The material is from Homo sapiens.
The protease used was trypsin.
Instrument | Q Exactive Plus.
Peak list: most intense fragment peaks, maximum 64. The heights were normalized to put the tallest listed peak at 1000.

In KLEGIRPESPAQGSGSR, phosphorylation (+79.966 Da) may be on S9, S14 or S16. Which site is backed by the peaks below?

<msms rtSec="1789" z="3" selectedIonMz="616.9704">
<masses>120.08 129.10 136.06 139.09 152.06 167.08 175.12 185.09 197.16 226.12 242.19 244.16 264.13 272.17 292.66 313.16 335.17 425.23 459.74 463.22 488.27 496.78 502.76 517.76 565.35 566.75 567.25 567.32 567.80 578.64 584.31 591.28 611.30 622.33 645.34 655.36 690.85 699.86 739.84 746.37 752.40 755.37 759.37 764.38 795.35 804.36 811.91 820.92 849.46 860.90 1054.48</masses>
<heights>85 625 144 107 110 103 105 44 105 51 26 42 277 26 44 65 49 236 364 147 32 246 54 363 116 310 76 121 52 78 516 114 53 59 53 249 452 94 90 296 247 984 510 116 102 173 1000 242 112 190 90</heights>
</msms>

The position is S9, as in KLEGIRPES(ph)PAQGSGSR. Putting the modification on S9 matches y5 at 463.22, y6 at 591.28 and y8 at 759.37; putting it on S14 does not. When tested against y5 at 463.22, y6 at 591.28 and y8 at 759.37, the placement at S9 holds and the placement at S16 does not.

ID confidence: 99%
Fragment annotation:
- 811.91: y16-H3PO4^2
- 755.37: y15-H3PO4^2
- 584.31: precursor-H3PO4^3
- 759.37: y8
- 690.85: y14-H3PO4^2
- 496.78: b9-H3PO4^2
- 860.90: y16^2
- 804.36: y15^2
- 463.22: y5
- 591.28: y6
- 175.12: y1
- 795.35: y15-H2O^2
- 739.84: y14^2
- 1054.48: y11-H3PO4
- 611.30: precursor-NH3^3
- 242.19: b2